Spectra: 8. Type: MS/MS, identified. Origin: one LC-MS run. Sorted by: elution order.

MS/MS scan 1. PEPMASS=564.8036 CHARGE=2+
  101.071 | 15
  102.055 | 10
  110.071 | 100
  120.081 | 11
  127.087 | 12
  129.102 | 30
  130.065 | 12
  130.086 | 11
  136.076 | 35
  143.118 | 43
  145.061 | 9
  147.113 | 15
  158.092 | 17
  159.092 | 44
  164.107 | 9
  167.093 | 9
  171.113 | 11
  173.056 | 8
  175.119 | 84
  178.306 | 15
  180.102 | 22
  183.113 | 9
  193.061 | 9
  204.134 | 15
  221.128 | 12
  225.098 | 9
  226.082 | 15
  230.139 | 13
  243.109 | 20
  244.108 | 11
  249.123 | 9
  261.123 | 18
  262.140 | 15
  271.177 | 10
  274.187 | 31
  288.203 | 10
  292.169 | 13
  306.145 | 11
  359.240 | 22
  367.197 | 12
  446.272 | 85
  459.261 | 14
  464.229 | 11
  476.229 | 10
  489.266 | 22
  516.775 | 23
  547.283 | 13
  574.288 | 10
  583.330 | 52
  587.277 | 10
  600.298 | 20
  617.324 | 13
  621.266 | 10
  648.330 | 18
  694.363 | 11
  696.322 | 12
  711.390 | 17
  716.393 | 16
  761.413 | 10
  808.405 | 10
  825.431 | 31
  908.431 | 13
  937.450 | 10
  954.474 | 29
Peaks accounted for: a2 = 143.12; y1-H2O = 129.10; y5 = 489.27; y6-NH3 = 600.30; y7 = 716.39; imm(Q) = 101.07; y1 = 147.11; y2 = 262.14; y6 = 617.32; y1-NH3 = 130.09; b2 = 171.11
Shortlist: {"GINQVQGGLDK": "probable, 90%"}
Precursor error: -0.7 ppm
Protein: Trifunctional enzyme subunit alpha, mitochondrial (O3P69_019337, A0AAW0SVH0)
Position in protein: 397-407
Precursor neutral mass: 1127.593 Da
Stretches of unproven order: G1-I2, N3-Q4, G7-L9

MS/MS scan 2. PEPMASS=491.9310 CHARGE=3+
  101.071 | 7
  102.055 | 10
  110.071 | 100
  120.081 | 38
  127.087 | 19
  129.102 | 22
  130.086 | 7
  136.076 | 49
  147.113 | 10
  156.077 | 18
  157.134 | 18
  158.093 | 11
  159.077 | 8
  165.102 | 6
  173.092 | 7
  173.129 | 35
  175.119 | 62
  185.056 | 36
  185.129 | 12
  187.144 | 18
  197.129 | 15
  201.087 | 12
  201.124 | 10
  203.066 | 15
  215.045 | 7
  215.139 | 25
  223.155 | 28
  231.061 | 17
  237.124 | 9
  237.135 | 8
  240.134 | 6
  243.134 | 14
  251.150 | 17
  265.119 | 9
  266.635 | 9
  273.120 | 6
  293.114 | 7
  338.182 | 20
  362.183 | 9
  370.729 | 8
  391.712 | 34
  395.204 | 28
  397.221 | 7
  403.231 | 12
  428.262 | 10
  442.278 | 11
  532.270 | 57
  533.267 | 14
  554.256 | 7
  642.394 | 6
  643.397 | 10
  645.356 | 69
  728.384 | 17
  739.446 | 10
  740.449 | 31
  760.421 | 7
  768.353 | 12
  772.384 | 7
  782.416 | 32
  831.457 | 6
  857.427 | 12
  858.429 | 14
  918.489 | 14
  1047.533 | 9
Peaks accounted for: y1-H2O = 129.10; a2 = 157.13; y8 = 918.49; b2 = 185.13; y1 = 147.11; imm(E) = 102.06; y9 = 1047.53; y1-NH3 = 130.09; y6 = 760.42; y7 = 831.46
Shortlist: {"LAELESANEKLEK": "probable, 90%"}
Precursor error: -0.7 ppm
Protein: Myosin motor domain-containing protein (O3P69_018921, A0AAW0SHC1)
Position in protein: 1068-1080
Precursor neutral mass: 1472.771 Da
Stretches of unproven order: L1-A2, E3-L4, N8-E12

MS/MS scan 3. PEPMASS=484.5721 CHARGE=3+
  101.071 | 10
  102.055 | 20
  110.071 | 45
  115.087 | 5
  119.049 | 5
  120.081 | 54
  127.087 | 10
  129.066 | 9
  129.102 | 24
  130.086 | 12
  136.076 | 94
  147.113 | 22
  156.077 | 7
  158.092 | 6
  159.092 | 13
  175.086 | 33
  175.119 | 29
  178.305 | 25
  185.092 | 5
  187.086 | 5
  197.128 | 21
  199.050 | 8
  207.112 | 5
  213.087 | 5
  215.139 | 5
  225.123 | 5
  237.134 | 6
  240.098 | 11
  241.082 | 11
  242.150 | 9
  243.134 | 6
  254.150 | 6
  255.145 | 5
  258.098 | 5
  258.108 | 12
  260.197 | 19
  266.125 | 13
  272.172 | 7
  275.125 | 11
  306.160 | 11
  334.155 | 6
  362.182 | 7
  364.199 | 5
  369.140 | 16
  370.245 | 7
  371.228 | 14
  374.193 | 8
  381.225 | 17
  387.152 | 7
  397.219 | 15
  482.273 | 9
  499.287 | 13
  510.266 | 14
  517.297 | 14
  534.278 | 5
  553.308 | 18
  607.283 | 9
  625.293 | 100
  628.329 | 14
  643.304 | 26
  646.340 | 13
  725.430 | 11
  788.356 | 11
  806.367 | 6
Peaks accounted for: b5-H2O = 625.29; imm(Y) = 136.08; b5 = 643.30; y1-H2O = 129.10; y1 = 147.11; a1 = 102.06; y2 = 260.20; b3-H2O = 381.23; internal-EEQ-H2O = 369.14; y4 = 517.30; y5-H2O = 628.33; y3-NH3 = 371.23; b4-H2O = 510.27; y5 = 646.34; y4-H2O = 499.29; y1-NH3 = 130.09; internal-EQ = 258.11; b6-H2O = 788.36; internal-EQ-H2O = 240.10; imm(Q) = 101.07; internal-QL = 242.15; internal-EEQ = 387.15; y3-H2O = 370.25; b2 = 243.13; b6 = 806.37; a2 = 215.14; b2-H2O = 225.12
Shortlist: {"ELREDYEEQLK": "confident, 99%"}
Precursor error: +0.3 ppm
Protein: Lamin (O3P69_013522, A0AAW0SAQ6)
Position in protein: 234-244
Precursor neutral mass: 1450.694 Da
Stretches of unproven order: E1-L2, R3-D5, E8-Q9

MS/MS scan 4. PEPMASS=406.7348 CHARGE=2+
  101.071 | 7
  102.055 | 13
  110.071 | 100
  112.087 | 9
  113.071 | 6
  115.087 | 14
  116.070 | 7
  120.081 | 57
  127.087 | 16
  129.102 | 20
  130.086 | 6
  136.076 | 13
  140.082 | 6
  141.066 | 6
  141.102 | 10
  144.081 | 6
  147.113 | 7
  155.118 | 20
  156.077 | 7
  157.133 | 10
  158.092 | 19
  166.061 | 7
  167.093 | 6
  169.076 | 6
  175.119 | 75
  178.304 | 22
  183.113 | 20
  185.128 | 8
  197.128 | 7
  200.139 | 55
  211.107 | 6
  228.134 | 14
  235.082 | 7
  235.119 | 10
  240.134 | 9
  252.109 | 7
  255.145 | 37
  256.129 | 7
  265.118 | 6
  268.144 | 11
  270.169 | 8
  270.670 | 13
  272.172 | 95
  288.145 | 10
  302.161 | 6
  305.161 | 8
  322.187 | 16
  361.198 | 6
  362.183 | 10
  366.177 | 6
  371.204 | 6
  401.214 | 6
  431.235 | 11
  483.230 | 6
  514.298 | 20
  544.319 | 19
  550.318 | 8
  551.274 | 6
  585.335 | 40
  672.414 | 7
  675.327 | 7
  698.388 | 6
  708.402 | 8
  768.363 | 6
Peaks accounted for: y2 = 272.17; y1 = 175.12; a2 = 200.14; y5 = 585.34; y2-NH3 = 255.15; y4 = 514.30; y1-NH3 = 158.09; b2 = 228.13; imm(E) = 102.06; imm(R-NH3) = 112.09; b2-NH3 = 211.11; y3 = 401.21
Shortlist: {"NLALEPR": "probable, 95%"}
Precursor error: -0.2 ppm
Precursor neutral mass: 811.455 Da
Stretches of unproven order: N1-L2

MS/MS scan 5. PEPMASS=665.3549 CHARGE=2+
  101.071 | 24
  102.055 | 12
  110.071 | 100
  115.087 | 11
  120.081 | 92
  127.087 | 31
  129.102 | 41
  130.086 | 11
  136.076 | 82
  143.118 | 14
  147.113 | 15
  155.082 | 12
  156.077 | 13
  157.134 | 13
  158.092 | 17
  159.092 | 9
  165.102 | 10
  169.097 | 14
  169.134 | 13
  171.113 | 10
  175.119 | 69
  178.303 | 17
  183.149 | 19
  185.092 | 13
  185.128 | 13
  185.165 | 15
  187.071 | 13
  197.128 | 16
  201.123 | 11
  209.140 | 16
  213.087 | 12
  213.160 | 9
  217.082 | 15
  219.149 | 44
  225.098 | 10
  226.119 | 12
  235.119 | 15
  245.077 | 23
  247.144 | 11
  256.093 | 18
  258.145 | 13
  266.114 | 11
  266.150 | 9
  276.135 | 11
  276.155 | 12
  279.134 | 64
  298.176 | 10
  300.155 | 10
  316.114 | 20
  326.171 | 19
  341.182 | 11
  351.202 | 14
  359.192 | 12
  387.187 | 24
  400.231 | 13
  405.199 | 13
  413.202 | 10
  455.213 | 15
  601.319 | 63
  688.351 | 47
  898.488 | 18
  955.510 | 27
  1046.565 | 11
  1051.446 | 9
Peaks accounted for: imm(F) = 120.08; y5 = 601.32; y6 = 688.35; a2 = 219.15; y1-H2O = 129.10; y9 = 955.51; y3-H2O = 387.19; imm(Q) = 101.07; internal-PVE = 326.17; y8 = 898.49; y1 = 147.11; internal-PVEE = 455.21; y3 = 405.20; y2-H2O = 258.15; imm(E) = 102.06; y2 = 276.16; b2 = 247.14; y1-NH3 = 130.09; internal-SPVE = 413.20; internal-PIS = 298.18
Shortlist: {"VFQGPISPVEEK": "confident, 99%"}
Precursor error: -1.8 ppm
Protein: Hemocytin (O3P69_017069, A0AAW0TU39)
Position in protein: 3413-3424
Precursor neutral mass: 1328.695 Da
Stretches of unproven order: V1-F2, P5-I6, P8-V9

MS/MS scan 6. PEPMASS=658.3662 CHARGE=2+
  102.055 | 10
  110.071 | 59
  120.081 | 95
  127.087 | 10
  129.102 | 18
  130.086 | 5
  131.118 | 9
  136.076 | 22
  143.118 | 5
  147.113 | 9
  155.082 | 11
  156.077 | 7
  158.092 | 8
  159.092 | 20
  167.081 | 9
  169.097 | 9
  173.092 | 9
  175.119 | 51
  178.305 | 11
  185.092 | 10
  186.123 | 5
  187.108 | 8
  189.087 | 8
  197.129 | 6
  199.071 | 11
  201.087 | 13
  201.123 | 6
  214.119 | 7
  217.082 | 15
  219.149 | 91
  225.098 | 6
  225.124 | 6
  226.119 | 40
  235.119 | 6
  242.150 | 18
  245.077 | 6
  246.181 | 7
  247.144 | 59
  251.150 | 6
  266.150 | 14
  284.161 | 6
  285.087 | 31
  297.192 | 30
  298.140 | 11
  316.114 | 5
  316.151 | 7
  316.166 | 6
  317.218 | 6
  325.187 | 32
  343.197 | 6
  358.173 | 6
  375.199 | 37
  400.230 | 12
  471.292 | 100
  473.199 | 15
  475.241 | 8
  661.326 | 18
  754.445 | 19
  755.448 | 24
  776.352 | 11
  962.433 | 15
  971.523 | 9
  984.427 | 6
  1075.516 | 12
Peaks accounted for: y5 = 471.29; imm(F) = 120.08; a2 = 219.15; b2 = 247.14; internal-PGA = 226.12; internal-VPGA = 325.19; y8 = 754.45; y1-H2O = 129.10; internal-PSV-H2O = 266.15; internal-VSE-H2O = 298.14; imm(E) = 102.06; y1 = 147.11; y2 = 246.18; internal-VSE = 316.15; internal-PSV = 284.16; y3 = 317.22; y1-NH3 = 130.09
Shortlist: {"VFVSEPSVPGAVK": "confident, 99%"}
Precursor error: -0.4 ppm
Protein: Calponin-homology (CH) domain-containing protein (O3P69_012876, A0AAW0TUK1)
Position in protein: 753-765
Precursor neutral mass: 1314.718 Da
Stretches of unproven order: V1-F2, V3-E5, P6-V8, P9-G10

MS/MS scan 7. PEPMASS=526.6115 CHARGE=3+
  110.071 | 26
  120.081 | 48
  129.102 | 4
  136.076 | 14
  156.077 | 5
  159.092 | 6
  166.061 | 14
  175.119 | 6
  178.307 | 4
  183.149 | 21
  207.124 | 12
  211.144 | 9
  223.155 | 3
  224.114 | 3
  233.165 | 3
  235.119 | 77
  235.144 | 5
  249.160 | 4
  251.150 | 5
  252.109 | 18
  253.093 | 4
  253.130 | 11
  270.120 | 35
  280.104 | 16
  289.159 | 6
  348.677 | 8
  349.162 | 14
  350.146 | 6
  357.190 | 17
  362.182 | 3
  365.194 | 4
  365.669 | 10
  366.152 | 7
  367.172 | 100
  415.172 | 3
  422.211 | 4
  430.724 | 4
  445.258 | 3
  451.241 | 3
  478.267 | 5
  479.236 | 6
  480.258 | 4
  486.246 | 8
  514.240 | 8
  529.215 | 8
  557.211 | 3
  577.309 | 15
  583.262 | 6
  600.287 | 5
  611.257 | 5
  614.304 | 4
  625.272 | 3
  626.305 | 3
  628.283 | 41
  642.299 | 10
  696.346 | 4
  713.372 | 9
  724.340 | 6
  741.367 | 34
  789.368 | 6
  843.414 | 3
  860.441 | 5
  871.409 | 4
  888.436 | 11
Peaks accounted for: y3 = 367.17; internal-PH = 235.12; imm(F) = 120.08; b5 = 628.28; y2 = 270.12; b6 = 741.37; imm(H) = 110.07; internal-IP-CO = 183.15; y2-H2O = 252.11; y5 = 577.31; y3-H2O = 349.16; imm(Y) = 136.08; internal-PH-CO = 207.12; b7 = 888.44; internal-IP = 211.14; a6 = 713.37; a4 = 486.25; internal-YNHN = 529.22; b4 = 514.24; internal-NHN = 366.15; internal-NHNI = 479.24; y3-NH3 = 350.15; b6-NH3 = 724.34; y5²⁺ = 289.16; a5 = 600.29; a2 = 235.14; b5-NH3 = 611.26; a7 = 860.44; y2-NH3 = 253.09; y4 = 480.26; internal-HNI = 365.19; b7-NH3 = 871.41; b6-H2O²⁺ = 362.18; internal-YNH = 415.17; internal-PIPH = 445.26
Shortlist: {"VYNHNIFIPIPHN": "confident, 99%"}
Precursor error: -1.5 ppm
Protein: Cryptocyanin (O3P69_003805, A0AAW0UDB6)
Position in protein: 666-678
Precursor neutral mass: 1576.813 Da
Stretches of unproven order: V1-H4, H12-N13

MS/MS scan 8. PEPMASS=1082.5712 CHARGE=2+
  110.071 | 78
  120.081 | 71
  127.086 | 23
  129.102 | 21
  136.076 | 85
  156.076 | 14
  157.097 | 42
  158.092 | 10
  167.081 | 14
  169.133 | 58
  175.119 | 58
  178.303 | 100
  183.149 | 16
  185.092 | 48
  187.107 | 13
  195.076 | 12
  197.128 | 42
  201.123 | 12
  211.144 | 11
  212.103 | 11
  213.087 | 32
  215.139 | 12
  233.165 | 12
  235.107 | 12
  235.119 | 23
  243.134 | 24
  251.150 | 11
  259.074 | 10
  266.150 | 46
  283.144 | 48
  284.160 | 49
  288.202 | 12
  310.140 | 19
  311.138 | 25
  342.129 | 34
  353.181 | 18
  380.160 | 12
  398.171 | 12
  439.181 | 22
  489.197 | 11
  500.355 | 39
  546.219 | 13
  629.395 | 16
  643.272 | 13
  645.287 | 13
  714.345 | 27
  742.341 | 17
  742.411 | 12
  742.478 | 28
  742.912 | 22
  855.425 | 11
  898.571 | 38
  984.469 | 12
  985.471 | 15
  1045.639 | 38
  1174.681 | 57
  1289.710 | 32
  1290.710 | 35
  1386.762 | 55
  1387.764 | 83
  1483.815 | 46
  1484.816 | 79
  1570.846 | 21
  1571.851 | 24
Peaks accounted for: imm(Y) = 136.08; y12+i = 1387.76; y13+i = 1484.82; imm(F) = 120.08; y1 = 175.12; y10 = 1174.68; y12 = 1386.76; internal-SPV = 284.16; a2 = 283.14; y13 = 1483.82; internal-SPV-H2O = 266.15; y4 = 500.36; y8 = 898.57; y9 = 1045.64; y11+i = 1290.71; internal-PDE = 342.13; y11 = 1289.71; y6 = 742.48; b2 = 311.14; y14+i = 1571.85; internal-PPDE = 439.18; y14 = 1570.85; internal-PPD = 310.14; y5 = 629.40; internal-PPDEFG = 643.27; internal-PDEFGV = 645.29; internal-PDEFG = 546.22; y2 = 288.20; y13²⁺ = 742.41; b3 = 398.17; b3-H2O = 380.16; internal-PDEF = 489.20; y1-NH3 = 158.09
Shortlist: {"YFSPVSPPDEFGVIELVLR": "confident, 98%"}
Precursor error: +1.2 ppm
Precursor neutral mass: 2163.128 Da
Stretches of unproven order: Y1-F2, P4-V5, G12-V13, L16-V17

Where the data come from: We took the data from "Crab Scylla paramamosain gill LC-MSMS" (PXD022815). Sample from Scylla paramamosain. Enzymatic digestion was performed using trypsin. Instrument = Orbitrap Fusion Lumos; fragmentation = HCD.